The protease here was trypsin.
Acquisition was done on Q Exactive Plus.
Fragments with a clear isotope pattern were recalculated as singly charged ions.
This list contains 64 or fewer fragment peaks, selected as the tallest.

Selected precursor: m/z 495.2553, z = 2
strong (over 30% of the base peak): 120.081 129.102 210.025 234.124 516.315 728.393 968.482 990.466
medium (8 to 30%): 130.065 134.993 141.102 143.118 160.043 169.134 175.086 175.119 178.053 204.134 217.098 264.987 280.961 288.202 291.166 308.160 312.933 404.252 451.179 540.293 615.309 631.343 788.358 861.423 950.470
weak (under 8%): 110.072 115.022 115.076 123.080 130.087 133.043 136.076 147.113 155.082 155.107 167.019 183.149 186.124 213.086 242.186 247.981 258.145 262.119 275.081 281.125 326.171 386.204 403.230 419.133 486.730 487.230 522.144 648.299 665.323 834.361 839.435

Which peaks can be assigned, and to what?
y2 (288.202); y3 (403.230); y4 (516.315); y5 (631.343); y6 (728.393); b2 (262.119); y3-NH3 (386.204); a2 (234.124); int(PDL) (326.171); imm. F (120.081)

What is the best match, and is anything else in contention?
NFPDLDRI
Confidence: almost certain
Not ruled out: none found

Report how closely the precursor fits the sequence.
Theory gives m/z 495.2562; the error is then -1.8 ppm.

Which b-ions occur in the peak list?
b2.

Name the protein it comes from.
Carboxypeptidase E (CPE, P16870), residues 190 to 197.

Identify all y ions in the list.
y2, y3, y4, y5 and y6.